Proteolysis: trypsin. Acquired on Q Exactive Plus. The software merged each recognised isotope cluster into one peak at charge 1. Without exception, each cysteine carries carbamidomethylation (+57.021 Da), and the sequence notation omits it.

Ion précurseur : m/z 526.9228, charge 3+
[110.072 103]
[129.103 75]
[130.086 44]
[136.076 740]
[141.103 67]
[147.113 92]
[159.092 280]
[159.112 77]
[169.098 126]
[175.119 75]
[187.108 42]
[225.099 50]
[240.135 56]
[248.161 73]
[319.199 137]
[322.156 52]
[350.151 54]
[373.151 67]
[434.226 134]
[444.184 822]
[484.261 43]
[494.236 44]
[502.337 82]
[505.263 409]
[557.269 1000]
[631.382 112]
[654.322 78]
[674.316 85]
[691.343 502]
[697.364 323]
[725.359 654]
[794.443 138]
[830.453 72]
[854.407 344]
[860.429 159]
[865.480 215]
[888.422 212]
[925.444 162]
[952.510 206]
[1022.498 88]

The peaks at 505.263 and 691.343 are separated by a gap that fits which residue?
The separation is 186.080, consistent with tryptophan (W) at residue mass 186.079.

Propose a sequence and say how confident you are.
* RDGDLPAYWADATK (99%)

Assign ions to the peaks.
147.11 -> y1, 248.16 -> y2, 319.20 -> y3, 434.23 -> y4, 505.26 -> y5, 691.34 -> y6, 854.41 -> y7, 925.44 -> y8, 1022.50 -> y9, 444.18 -> b4, 557.27 -> b5, 654.32 -> b6, 725.36 -> b7, 888.42 -> b8, 129.10 -> y1-H2O, 130.09 -> y1-NH3, 674.32 -> y6-NH3, 697.36 -> a7, 860.43 -> a8, 141.10 -> PA-CO internal, 169.10 -> PA internal, 322.16 -> YW-CO internal, 350.15 -> YW internal, 373.15 -> WAD internal, 136.08 -> immonium Y, 159.09 -> immonium W

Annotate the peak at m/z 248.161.
The peak at m/z 248.161 belongs to y2, i.e. the last 2 residues (TK), charge 1+.

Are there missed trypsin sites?
missed=1; after R1.

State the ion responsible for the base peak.
m/z 557.269 is due to b5, that is, the first 5 residues (RDGDL), charge 1+.